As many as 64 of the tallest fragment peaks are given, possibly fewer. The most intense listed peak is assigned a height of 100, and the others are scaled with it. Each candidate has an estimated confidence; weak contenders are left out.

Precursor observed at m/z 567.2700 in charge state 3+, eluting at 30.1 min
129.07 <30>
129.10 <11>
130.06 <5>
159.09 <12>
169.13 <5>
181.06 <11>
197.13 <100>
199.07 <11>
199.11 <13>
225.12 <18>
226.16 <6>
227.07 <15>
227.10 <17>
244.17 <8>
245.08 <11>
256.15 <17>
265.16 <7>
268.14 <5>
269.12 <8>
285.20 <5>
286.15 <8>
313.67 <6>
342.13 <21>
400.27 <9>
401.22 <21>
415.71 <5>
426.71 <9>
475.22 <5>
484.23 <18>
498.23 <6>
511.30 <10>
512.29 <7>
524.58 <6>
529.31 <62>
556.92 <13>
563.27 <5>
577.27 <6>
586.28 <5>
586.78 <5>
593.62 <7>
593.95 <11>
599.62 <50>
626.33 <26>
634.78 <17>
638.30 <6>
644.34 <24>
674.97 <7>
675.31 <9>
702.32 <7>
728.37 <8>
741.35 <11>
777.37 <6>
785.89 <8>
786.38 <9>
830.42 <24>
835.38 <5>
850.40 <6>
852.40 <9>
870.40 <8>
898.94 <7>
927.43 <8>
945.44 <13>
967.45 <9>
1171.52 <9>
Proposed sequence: EDRKPEDWDERPK
Reliability: 0.99
Intensity explained: 41%; Residues the ladder does not order: R3-K4, E10-R11, P12-K13
Peak identities:
m/z 129.10: y1-H2O
m/z 159.09: immonium W
m/z 226.16: y2-H2O
m/z 227.07: b2-H2O
m/z 244.17: y2
m/z 245.08: b2
m/z 256.15: y4-H2O²⁺
m/z 265.16: y4²⁺
m/z 313.67: b5²⁺
m/z 342.13: internal PED
m/z 415.71: y6²⁺
m/z 498.23: internal DERP
m/z 511.30: y4-H2O
m/z 529.31: y4
m/z 577.27: y9-H2O²⁺
m/z 586.28: y9²⁺
m/z 586.78: y9²⁺ 13C
m/z 626.33: b5
m/z 644.34: y5
m/z 728.37: y11²⁺
m/z 785.89: y12²⁺
m/z 786.38: y12²⁺ 13C
m/z 830.42: y6
m/z 850.40: precursor²⁺
m/z 870.40: b7
m/z 927.43: y7-H2O
m/z 945.44: y7

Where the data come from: Organism(s): Homo sapiens. Peptide fragmentation: HCD.